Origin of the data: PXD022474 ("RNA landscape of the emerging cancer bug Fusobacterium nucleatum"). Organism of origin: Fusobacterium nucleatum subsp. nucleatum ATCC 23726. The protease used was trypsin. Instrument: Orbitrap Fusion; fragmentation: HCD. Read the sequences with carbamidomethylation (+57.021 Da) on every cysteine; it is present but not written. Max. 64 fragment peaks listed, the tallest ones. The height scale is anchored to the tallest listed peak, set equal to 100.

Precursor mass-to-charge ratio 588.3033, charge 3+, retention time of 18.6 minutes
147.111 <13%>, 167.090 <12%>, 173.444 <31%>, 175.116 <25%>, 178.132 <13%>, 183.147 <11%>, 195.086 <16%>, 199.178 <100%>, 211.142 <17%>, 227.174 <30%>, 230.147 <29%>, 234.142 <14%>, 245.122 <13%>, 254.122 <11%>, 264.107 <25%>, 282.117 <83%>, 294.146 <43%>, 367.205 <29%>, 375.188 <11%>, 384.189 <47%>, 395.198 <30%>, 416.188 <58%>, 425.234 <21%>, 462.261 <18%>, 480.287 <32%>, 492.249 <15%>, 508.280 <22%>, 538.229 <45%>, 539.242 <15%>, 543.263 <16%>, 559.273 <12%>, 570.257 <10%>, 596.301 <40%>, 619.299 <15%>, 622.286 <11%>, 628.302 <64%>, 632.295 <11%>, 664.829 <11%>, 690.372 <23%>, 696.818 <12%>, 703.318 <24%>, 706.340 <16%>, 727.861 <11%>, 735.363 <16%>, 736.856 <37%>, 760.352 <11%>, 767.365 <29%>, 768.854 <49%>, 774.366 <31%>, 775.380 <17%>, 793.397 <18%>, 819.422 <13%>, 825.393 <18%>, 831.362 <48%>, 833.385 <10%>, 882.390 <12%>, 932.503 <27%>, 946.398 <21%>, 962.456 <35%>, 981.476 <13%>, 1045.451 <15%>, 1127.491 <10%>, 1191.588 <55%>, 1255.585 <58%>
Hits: {"ILSGHPLVDHREDM(+15.99)K": "almost certain, 99%"}
PTMs: oxidation on M14
Molecular formula: C75H123N23O24S
Mass error: +2.8 ppm
Intensity explained: 69%
Backbone bonds with an ion: 9 of 14
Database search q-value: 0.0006
Source protein: UDP-3-O-acylglucosamine N-acyltransferase (lpxD, Q8R6D9)
Protein positions: 296-310
Precursor neutral mass: 1761.888 Da
Residues whose order the peaks leave open: S3-G4, P6-L7, H10-D13
Fragment assignments: 147.111 -> y1, 199.178 -> a2, 227.174 -> b2, 230.147 -> y2-CH4SO, 264.107 -> internal SGH-H2O, 282.117 -> internal SGH, 294.146 -> y2, 384.189 -> y6-CH4SO^2+, 395.198 -> internal LSGH, 416.188 -> y6^2+, 425.234 -> internal PLVD, 480.287 -> a5, 508.280 -> b5, 538.229 -> internal DHRE, 596.301 -> y10-CH4SO^2+, 619.299 -> y10-H2O^2+, 628.302 -> y10^2+, 664.829 -> y11-CH4SO^2+, 696.818 -> y11^2+, 735.363 -> b13^2+, 736.856 -> y13-CH4SO^2+, 760.352 -> y13-NH3^2+, 767.365 -> y6-CH4SO, 768.854 -> y13^2+, 793.397 -> y14-CH4SO^2+, 825.393 -> y14^2+, 831.362 -> y6, 882.390 -> y7-CH4SO, 932.503 -> b9, 946.398 -> y7, 1045.451 -> y8, 1191.588 -> y10-CH4SO, 1255.585 -> y10